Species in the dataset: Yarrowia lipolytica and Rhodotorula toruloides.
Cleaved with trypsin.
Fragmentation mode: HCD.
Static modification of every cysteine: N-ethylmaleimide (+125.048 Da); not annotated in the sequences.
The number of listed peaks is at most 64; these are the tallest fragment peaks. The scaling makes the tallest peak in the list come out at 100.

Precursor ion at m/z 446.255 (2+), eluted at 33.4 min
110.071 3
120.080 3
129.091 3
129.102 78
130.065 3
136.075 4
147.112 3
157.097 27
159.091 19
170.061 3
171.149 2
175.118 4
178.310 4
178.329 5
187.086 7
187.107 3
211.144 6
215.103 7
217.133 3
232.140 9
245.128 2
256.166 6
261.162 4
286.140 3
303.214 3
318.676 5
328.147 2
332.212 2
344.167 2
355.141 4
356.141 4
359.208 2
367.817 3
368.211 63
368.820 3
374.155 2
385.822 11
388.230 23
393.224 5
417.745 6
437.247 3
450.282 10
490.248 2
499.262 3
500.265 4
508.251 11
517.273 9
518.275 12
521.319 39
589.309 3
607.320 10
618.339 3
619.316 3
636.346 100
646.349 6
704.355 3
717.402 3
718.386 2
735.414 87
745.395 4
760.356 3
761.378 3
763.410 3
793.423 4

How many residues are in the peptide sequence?
8 residues.

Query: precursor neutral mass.
With 1.00728 as the proton mass, (m/z − 1.00728) × 2 = 890.495 Da.

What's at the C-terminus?
Lysine [K].

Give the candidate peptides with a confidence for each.
  GVVDAFRK | 0.99

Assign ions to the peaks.
y5 (636.35), y6 (735.41), a2 (129.10), y6^2 (368.21), y4 (521.32), b2 (157.10), y3 (450.28), int. VD (215.10), b3 (256.17), y7^2 (417.75), y5^2 (318.68), y4^2 (261.16), b7 (745.40), y5-18 (618.34), int. VD-28 (187.11), y6-18 (717.40), y5-17 (619.32), precursor-18^2 (437.25), Imm-F (120.08), y1 (147.11), int. VDA (286.14), y2 (303.21), y6-17 (718.39), y6-18^2 (359.21)

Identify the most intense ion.
m/z: 636.346 | Ion: y5 | Description: the last 5 residues (DAFRK), charge 1+

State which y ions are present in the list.
y1, y2, y3, y4, y5, y6 and y7.

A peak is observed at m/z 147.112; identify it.
What appears at m/z 147.112 is y1, namely the last residue (K), charge 1+.

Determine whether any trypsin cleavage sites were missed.
The peptide has 1, after R7.